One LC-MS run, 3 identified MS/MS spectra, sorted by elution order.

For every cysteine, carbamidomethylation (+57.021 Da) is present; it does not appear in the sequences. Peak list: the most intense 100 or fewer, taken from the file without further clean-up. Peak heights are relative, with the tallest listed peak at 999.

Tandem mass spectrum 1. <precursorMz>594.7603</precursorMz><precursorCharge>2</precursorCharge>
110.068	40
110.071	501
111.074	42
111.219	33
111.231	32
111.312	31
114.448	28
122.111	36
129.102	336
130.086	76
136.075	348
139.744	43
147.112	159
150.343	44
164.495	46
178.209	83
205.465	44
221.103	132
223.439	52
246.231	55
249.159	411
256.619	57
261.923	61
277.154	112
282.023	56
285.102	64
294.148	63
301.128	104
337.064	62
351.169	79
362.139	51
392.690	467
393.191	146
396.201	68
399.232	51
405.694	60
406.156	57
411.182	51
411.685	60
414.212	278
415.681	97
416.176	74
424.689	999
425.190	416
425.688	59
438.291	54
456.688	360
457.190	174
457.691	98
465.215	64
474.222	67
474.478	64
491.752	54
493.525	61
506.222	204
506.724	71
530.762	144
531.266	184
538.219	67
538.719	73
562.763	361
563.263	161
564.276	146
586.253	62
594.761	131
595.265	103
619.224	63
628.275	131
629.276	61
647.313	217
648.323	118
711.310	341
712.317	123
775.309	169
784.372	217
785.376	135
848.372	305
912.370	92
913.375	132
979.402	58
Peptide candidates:
1. LYHM(ox)YNGM(ox)K | very strong
PTMs: oxidation on M4 and oxidation on M8
Monoisotopic mass: 1187.5104 Da
Explained intensity: 66%
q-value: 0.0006
Species: Flavobacterium johnsoniae
Annotated peaks: 147.112 y1; 294.148 y2; 351.169 y3; 465.215 y4; 628.275 y5; 775.309 y6; 912.370 y7; 456.688 y7^2+; 538.219 y8^2+; 277.154 b2; 414.212 b3; 129.102 y1-18; 130.086 y1-17; 564.276 y5-64; 711.310 y6-64; 848.372 y7-64; 424.689 y7-64^2+; 506.222 y8-64^2+; 396.201 b3-18; 249.159 a2; 562.763 p-64^2+; 586.253 p-17^2+; 594.761 p^2+; 110.071 imm H; 136.075 imm Y; 111.074 imm H iso1; 425.190 y7-64^2+ iso1; 425.688 y7-64^2+ iso2; 457.190 y7^2+ iso1; 457.691 y7^2+ iso2; 506.724 y8-64^2+ iso1; 538.719 y8^2+ iso1; 563.263 p-64^2+ iso1; 595.265 p^2+ iso1; 629.276 y5 iso1; 712.317 y6-64 iso1

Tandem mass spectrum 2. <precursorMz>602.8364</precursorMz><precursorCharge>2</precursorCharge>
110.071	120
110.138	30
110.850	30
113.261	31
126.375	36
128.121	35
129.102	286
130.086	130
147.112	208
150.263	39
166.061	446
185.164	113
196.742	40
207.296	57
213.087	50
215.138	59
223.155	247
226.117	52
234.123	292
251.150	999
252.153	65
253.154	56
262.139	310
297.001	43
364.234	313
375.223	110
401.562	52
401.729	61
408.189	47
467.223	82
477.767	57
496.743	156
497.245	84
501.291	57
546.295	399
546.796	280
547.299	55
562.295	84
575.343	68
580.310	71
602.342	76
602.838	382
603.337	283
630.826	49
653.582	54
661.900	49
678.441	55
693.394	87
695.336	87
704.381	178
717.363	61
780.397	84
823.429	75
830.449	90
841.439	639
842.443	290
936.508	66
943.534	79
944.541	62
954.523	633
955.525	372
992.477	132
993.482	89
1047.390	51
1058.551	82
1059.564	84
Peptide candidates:
1. IHIHESILDK | very strong
PTMs: none
Monoisotopic mass: 1203.6612 Da
Explained intensity: 72%
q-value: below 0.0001
Species: Flavobacterium johnsoniae
Annotated peaks: 147.112 y1; 262.139 y2; 375.223 y3; 575.343 y5; 704.381 y6; 841.439 y7; 954.523 y8; 477.767 y8^2+; 546.295 y9^2+; 251.150 b2; 364.234 b3; 501.291 b4; 717.363 b6; 830.449 b7; 943.534 b8; 1058.551 b9; 129.102 y1-18; 130.086 y1-17; 823.429 y7-18; 936.508 y8-18; 223.155 a2; 602.838 p^2+; 467.223 IHES internal; 110.071 imm H; 252.153 b2 iso1; 546.796 y9^2+ iso1; 547.299 y9^2+ iso2; 603.337 p^2+ iso1; 842.443 y7 iso1; 944.541 b8 iso1; 955.525 y8 iso1; 1059.564 b9 iso1

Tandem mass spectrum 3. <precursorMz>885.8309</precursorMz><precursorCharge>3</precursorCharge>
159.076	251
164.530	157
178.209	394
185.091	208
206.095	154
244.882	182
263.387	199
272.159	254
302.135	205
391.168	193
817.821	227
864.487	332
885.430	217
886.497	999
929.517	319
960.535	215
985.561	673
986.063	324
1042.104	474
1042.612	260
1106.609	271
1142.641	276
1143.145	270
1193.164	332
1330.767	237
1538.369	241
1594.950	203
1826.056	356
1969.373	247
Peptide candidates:
1. TGLTAEIIEVQGIKELAELGTDKVK | strong
PTMs: none
Monoisotopic mass: 2654.4742 Da
Explained intensity: 40%
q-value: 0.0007
Species: Flavobacterium johnsoniae
Annotated peaks: 960.535 y9; 1330.767 y12; 864.487 y16^2+; 985.561 y18^2+; 1042.104 y19^2+; 1106.609 y20^2+; 159.076 b2; 272.159 b3; 302.135 TAE internal; 986.063 y18^2+ iso1; 1042.612 y19^2+ iso1

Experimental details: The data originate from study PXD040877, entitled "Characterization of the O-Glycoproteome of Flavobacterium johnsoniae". Organism of origin: Flavobacterium johnsoniae UW101. Sample conditions: strain: UW101; extract: SDS-PAGE gel bands, trypsin digest. Digestion protease: trypsin. Data were collected on Orbitrap Fusion Lumos.